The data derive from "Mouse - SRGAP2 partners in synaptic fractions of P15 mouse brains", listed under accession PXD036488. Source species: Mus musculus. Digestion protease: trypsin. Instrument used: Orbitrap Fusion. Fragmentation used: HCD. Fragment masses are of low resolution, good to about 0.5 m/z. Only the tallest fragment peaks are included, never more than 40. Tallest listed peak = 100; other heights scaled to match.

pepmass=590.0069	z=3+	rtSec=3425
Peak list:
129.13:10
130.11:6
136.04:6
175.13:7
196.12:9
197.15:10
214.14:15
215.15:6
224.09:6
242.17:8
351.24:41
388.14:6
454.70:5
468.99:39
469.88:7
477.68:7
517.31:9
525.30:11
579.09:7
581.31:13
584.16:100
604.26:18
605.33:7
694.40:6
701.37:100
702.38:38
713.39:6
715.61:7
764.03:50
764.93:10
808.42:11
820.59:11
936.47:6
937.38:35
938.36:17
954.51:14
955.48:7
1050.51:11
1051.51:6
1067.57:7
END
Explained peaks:
- 175.13: y1+
- 517.31: y4+
- 604.26: y5+
- 701.37: y6+
- 351.24: y6++
- 764.03: y13++
- 820.59: y14++
- 242.17: b2+
- 954.51: b8+
- 477.68: b8++
- 1067.57: b9+
- 224.09: b2-H2O+
- 581.31: b5-NH3+
- 694.40: b6-NH3+
- 808.42: b7-NH3+
- 936.47: b8-H2O+
- 468.99: b8-H2O++
- 525.30: b9-H2O++
- 214.14: a2+
- 584.16: parent-H2O+++
- 605.33: y5+ iso1
- 702.38: y6+ iso1
- 955.48: b8+ iso1
Call: QLSLRLNELPSTLQR
Reliability: 0.99
Not ruled out: nothing close
Modified residues: none; Chemical formula: C76H134N24O24; Theoretical neutral mass: 1767.0003 Da; Precursor mass error: -0.8 ppm; Explained intensity: 76%; Cleavages seen: 7 of 14; From protein: Numb-like protein (Numbl, O08919); Position in protein: 322-336; Observed mass: 1766.999 Da; Order not shown by the fragments: S3-E8, T12-Q14